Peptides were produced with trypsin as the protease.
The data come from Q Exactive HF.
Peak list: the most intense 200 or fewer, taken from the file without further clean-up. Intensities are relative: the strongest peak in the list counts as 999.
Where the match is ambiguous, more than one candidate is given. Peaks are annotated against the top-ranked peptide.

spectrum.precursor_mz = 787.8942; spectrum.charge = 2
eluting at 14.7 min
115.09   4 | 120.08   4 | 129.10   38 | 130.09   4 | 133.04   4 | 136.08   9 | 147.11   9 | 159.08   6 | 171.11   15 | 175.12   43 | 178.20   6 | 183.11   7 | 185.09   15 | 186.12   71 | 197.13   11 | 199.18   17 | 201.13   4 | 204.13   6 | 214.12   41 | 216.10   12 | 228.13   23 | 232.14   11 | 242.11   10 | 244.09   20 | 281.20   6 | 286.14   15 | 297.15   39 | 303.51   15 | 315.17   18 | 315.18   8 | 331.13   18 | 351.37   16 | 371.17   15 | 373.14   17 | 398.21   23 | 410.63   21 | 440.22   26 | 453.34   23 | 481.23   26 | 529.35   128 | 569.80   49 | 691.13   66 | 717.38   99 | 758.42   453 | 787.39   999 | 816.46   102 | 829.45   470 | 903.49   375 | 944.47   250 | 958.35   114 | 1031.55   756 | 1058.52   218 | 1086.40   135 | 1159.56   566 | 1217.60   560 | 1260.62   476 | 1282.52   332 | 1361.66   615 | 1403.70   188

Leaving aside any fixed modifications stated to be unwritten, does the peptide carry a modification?
Modifications to report: none.

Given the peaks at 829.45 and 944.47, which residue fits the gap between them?
That is a gap of 115.02, so it matches aspartate (D) (residue mass 115.03).

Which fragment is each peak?
y1 +R 175.12 | y5 529.35 | y8 +GGD 758.42 | y9 +A 829.45 | y10 +D 944.47 | y11 +N 1058.52 | y12 +T 1159.56 | y13 +T 1260.62 | y14 +T 1361.66 | b2 +NV 214.12 | b3 +T 315.17 | b3-H2O 297.15 | b4-H2O 398.21 | a2 186.12 | internal TN 216.10 | internal DAG 244.09

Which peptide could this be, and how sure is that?
NVTTTNDAGGDAALVR (confidence 99%)

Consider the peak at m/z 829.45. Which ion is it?
The signal at m/z 829.45 is annotated y9: the last 9 residues (AGGDAALVR), charge 1+.

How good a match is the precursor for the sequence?
The error is +2.7 ppm relative to the theoretical m/z of 787.8921.